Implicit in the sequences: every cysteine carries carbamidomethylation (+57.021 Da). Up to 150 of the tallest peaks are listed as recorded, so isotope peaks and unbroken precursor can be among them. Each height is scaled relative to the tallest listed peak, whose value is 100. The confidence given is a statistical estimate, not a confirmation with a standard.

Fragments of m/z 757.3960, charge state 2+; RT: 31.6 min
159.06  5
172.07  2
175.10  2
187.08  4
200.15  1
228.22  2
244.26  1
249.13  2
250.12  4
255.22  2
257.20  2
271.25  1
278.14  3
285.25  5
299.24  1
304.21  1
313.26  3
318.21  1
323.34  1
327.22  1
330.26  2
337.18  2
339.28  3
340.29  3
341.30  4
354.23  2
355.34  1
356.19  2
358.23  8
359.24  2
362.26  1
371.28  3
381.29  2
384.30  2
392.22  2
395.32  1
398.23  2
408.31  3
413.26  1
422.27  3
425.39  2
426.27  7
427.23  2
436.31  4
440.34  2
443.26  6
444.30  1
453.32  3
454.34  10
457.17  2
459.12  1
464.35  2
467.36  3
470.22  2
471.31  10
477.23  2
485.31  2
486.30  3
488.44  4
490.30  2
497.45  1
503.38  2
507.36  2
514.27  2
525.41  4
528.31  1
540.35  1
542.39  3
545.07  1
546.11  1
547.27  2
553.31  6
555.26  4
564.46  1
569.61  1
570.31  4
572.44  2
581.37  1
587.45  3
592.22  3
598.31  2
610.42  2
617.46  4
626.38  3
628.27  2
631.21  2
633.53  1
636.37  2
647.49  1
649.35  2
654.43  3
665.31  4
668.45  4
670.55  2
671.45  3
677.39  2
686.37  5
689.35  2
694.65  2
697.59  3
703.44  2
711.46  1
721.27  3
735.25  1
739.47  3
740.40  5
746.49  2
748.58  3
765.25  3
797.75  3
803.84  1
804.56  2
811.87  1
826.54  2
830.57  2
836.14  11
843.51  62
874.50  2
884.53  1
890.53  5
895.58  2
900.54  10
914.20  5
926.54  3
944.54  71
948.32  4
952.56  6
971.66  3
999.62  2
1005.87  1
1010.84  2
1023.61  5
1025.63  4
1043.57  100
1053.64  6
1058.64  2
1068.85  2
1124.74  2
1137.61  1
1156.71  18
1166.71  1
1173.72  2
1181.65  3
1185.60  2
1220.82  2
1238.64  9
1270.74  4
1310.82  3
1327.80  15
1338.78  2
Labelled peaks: y1 at 175.10, y4 at 488.44, y5 at 617.46, y6 at 746.49, y7 at 843.51, y7 2+ at 422.27, y8 at 944.54, y9 at 1043.57, y10 at 1156.71, y11 at 1270.74, y12 at 1327.80, b2 at 187.08, b4 at 358.23, b5 at 471.31, b6 at 570.31, b7 at 671.45, y7-NH3 at 826.54, y8-H2O at 926.54, y9-H2O at 1025.63, b4-H2O at 340.29, b4-NH3 at 341.30, b5-H2O at 453.32, b5-NH3 at 454.34, b6-NH3 at 553.31, b7-NH3 at 654.43, a5 at 443.26, a6 at 542.39, b4 13C at 359.24
Peptide candidates:
- SVGNIVTPEEAIER | 99%
Elemental formula: C64H108N18O24
Precursor mass error: -0.6 ppm
Explained intensity: 54%
Backbone bonds with an ion: 10 of 13
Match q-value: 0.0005
Neutral mass: 1512.777 Da
Residues the ladder does not order: S1-V2, A11-E13

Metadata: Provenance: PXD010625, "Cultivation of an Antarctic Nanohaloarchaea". Proteolysis: trypsin. Measured on Orbitrap Fusion Lumos. Expect fragment mass errors of up to 0.5 m/z.